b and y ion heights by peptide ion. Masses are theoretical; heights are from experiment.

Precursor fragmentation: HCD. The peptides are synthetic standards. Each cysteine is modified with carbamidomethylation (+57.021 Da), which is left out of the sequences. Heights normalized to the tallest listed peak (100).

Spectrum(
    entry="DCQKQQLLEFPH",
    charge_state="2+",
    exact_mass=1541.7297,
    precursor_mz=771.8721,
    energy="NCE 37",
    peak_list=[(156.0768,100,"y1"),(253.1295,76,"y2"),(276.0649,18,"b2"),(394.6714,2,"b6^2"),(400.1979,7,"y3"),(404.1234,8,"b3"),(451.2134,2,"b7^2"),(529.2405,4,"y4"),(532.2184,2,"b4"),(660.2770,9,"b5"),(714.3586,2,"y11^2"),(788.3356,6,"b6"),(901.4196,4,"b7"),(1139.6207,3,"y9")]
)

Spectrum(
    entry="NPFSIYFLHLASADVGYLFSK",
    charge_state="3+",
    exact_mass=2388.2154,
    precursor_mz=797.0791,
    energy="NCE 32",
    peak_list=[(147.1128,32,"y1"),(212.1030,40,"b2"),(234.1448,80,"y2"),(359.1714,50,"b3"),(381.2133,89,"y3"),(446.2034,14,"b4"),(494.2973,44,"y4"),(559.2875,3,"b5"),(560.2847,12,"b9^2"),(652.3453,2,"b11^2"),(657.3607,18,"y5"),(695.8613,4,"b12^2"),(704.3670,43,"y13^2"),(714.3821,63,"y6"),(722.3508,6,"b6"),(731.3799,2,"b13^2"),(760.9090,8,"y14^2"),(788.8934,4,"b14^2"),(813.4505,50,"y7"),(834.4432,11,"y15^2"),(866.9383,3,"b16^2"),(869.4192,6,"b7"),(915.9749,28,"y16^2"),(928.4775,27,"y8"),(948.4700,9,"b17^2"),(972.5169,11,"y17^2"),(982.5033,5,"b8"),(999.5146,25,"y9"),(1016.0330,24,"y18^2"),(1086.5466,62,"y10"),(1089.5671,12,"y19^2"),(1157.5837,100,"y11"),(1232.6462,3,"b10"),(1270.6677,53,"y12"),(1390.7155,4,"b12"),(1407.7267,26,"y13"),(1520.8108,7,"y14")]
)

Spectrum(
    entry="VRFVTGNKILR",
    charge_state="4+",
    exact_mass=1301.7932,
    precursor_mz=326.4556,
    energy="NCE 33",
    peak_list=[(175.1190,100,"y1"),(256.1768,98,"b2"),(288.2030,96,"y2"),(322.2161,8,"y5^2"),(350.7269,20,"y6^2"),(401.2871,90,"y3"),(403.2452,51,"b3"),(502.3136,17,"b4"),(529.3820,36,"y4"),(643.4250,26,"y5"),(700.4464,14,"y6")]
)

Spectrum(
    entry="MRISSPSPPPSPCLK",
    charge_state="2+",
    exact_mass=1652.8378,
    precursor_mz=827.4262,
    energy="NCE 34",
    peak_list=[(147.1128,97,"y1"),(260.1969,43,"y2"),(420.2275,20,"y3"),(517.2803,90,"y4"),(575.2970,26,"b5"),(701.3651,18,"y6"),(759.3818,100,"b7"),(798.4178,31,"y7"),(895.4706,52,"y8"),(953.4873,26,"b9"),(1137.5721,64,"b11")]
)

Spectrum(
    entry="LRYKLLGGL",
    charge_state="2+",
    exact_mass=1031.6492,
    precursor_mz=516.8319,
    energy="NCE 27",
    peak_list=[(132.1019,37,"y1"),(189.1234,29,"y2"),(246.1448,43,"y3"),(270.1924,10,"b2"),(337.7210,20,"b5^2"),(359.2289,18,"y4"),(394.2631,54,"b6^2"),(422.7738,31,"b7^2"),(433.2558,6,"b3"),(451.2845,38,"b8^2"),(460.2898,100,"y8^2"),(472.3130,7,"y5"),(561.3508,36,"b4"),(674.4348,67,"b5"),(763.4713,17,"y7"),(787.5189,96,"b6"),(844.5403,20,"b7"),(901.5618,13,"b8"),(919.5724,9,"y8")]
)

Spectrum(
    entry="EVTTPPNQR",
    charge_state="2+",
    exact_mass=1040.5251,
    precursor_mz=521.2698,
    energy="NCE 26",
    peak_list=[(229.1183,8,"b2"),(306.1666,35,"y5^2"),(330.1660,6,"b3"),(356.6905,4,"y6^2"),(431.2137,2,"b4"),(514.2732,6,"y4"),(611.3260,100,"y5"),(712.3737,16,"y6"),(813.4213,26,"y7")]
)

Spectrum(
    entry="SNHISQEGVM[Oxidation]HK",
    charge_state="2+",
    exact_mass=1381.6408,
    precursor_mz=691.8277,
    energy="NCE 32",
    peak_list=[(284.1717,22,"y2"),(339.1411,100,"b3"),(431.2071,11,"y3"),(452.2252,40,"b4"),(539.2573,8,"b5"),(587.2970,12,"y5"),(591.2902,39,"y10^2"),(844.3982,11,"y7"),(853.3799,10,"b8"),(931.4302,80,"y8"),(1044.5143,22,"y9")]
)

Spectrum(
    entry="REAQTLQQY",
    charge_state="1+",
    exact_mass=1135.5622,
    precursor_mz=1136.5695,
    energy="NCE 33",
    peak_list=[(286.1510,38,"b2"),(357.1881,18,"b3"),(485.2467,23,"b4"),(586.2944,31,"b5"),(699.3784,53,"b6"),(827.4370,63,"b7"),(955.4955,100,"b8")]
)

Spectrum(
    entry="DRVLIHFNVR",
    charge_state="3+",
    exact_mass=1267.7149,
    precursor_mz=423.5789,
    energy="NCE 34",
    peak_list=[(175.1190,35,"y1"),(242.6475,1,"b4^2"),(268.1530,2,"y4^2"),(272.1353,10,"b2"),(274.1874,9,"y2"),(336.6824,61,"y5^2"),(367.7190,23,"b6^2"),(371.2037,29,"b3"),(388.2303,43,"y3"),(393.2245,4,"y6^2"),(441.2532,4,"b7^2"),(449.7665,3,"y7^2"),(484.2878,55,"b4"),(498.2747,6,"b8^2"),(499.3007,3,"y8^2"),(535.2987,100,"y4"),(547.8089,1,"b9^2"),(597.3719,62,"b5"),(672.3576,20,"y5"),(734.4308,4,"b6"),(785.4417,2,"y6"),(898.5258,1,"y7")]
)

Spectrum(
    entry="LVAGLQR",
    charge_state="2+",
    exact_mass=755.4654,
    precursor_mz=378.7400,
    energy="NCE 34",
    peak_list=[(175.1190,21,"y1"),(213.1598,13,"b2"),(303.1775,4,"y2"),(416.2616,2,"y3"),(473.2831,21,"y4"),(544.3202,100,"y5"),(643.3886,16,"y6")]
)

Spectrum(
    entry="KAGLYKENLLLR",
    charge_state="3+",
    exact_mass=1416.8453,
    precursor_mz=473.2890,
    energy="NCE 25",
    peak_list=[(175.1190,5,"y1"),(200.1394,5,"b2"),(201.1472,1,"y3^2"),(257.1608,1,"b3"),(257.6892,1,"y4^2"),(288.2030,10,"y2"),(314.7107,1,"y5^2"),(331.2052,1,"b6^2"),(370.2449,3,"b4"),(379.2320,1,"y6^2"),(395.7265,5,"b7^2"),(401.2871,19,"y3"),(443.2794,6,"y7^2"),(452.7480,2,"b8^2"),(509.2900,3,"b9^2"),(514.3712,9,"y4"),(524.8111,12,"y8^2"),(533.3082,6,"b5"),(565.8320,1,"b10^2"),(581.3531,4,"y9^2"),(609.8639,56,"y10^2"),(622.3741,1,"b11^2"),(628.4141,15,"y5"),(645.3824,100,"y11^2"),(661.4032,4,"b6"),(757.4567,12,"y6"),(790.4457,1,"b7"),(885.5516,4,"y7"),(1048.6150,2,"y8")]
)